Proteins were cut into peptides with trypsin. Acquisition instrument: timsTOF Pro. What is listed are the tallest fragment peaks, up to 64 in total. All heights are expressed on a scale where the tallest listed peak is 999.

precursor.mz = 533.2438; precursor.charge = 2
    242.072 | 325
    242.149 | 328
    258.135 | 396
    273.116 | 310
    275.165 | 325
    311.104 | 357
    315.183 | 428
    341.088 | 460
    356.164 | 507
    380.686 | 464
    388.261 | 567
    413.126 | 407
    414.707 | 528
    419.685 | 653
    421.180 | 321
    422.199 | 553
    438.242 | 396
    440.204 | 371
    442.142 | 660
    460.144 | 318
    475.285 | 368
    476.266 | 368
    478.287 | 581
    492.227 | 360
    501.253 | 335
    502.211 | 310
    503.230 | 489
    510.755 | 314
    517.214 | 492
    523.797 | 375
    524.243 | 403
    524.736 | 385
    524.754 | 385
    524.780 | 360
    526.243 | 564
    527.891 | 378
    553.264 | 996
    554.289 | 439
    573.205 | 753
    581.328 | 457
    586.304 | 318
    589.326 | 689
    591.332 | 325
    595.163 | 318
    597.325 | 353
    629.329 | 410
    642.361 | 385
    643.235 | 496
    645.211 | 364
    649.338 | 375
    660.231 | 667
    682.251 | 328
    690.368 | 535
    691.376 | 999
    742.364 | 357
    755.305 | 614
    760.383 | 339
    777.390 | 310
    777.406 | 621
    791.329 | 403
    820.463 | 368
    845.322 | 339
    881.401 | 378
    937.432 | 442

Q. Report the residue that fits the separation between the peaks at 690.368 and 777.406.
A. Gap 87.038: serine (S), residue mass 87.032.

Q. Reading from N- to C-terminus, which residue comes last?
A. That is lysine (K).

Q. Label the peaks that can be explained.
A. y2+ +QK at 275.165; y4+ +SL at 475.285; y5+ +N at 589.326; y6+ +T at 690.368; y7+ +S at 777.406; y8+ +C(cam) at 937.432; b7+ at 791.329; y7-NH3+ at 760.383; b4-NH3+ at 460.144; b5-H2O+ at 573.205; b6-H2O+ at 660.231; parent-H2O++ at 524.243; parent-NH3++ at 524.736

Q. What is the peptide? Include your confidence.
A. QC(cam)STNSLQK
Probability: 99%

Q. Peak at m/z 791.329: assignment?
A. The ion at m/z 791.329 is b7+, corresponding to the first 7 residues (QCSTNSL), charge 1+.

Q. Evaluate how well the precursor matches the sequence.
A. Computed m/z 533.2533, giving -17.8 ppm error.